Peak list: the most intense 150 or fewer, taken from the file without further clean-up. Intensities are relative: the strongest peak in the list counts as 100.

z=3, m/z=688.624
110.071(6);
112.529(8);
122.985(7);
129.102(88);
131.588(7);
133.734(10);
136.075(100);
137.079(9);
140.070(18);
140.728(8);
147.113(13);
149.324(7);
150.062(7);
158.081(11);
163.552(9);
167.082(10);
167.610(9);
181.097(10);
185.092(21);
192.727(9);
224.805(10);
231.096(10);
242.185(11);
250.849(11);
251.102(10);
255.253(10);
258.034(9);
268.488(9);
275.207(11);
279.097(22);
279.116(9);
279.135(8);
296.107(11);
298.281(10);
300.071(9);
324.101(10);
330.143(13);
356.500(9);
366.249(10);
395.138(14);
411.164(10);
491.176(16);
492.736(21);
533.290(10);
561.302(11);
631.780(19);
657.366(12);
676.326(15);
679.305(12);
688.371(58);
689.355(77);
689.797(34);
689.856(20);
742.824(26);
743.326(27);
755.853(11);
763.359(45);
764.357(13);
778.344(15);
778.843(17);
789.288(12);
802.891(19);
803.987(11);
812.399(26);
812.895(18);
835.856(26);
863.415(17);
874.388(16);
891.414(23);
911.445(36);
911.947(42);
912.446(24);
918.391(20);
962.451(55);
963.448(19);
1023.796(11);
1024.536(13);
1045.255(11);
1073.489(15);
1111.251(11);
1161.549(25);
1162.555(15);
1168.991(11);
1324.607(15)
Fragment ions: 147.113 [y1], 275.207 [y2], 676.326 [y6], 763.359 [y7], 891.414 [y8], 962.451 [y9], 1161.549 [y11], 1324.607 [y12], 742.824 [y13 2+], 778.344 [y14 2+], 835.856 [y15 2+], 231.096 [b2], 129.102 [y1-H2O], 874.388 [y8-NH3], 1073.489 [y10-NH3], 491.176 [b4-H2O], 395.138 [internal-AC[Carbamidomethyl]Y], 136.075 [immonium Y], 137.079 [immonium Y M+1], 743.326 [y13 2+ M+1], 764.357 [y7 M+1], 778.843 [y14 2+ M+1], 963.448 [y9 M+1], 1162.555 [y11 M+1]
Leading candidate: ETYDAC[Carbamidomethyl]YAQAQSGDNDKK
Estimated probability: 99%
Modified residues: carbamidomethylation on C6 | Elemental formula: C84H126N24O35S | Calculated mass: 2062.8538 Da | Intensity explained: 41% | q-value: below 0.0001 | Protein match: Polyribonucleotide nucleotidyltransferase (pnp, A0A2M8M989) | Residues: 250-267 | Organism: Prevotella intermedia | Order taken from the database: E1-T2, A8-Q9, G13-D16

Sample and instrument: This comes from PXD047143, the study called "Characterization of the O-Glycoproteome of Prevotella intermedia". The origin of the sample is Prevotella intermedia ATCC 25611 = DSM 20706. Recorded for this sample: strain: ATCC 25611. The protease here was trypsin. Acquired on Orbitrap Fusion Lumos.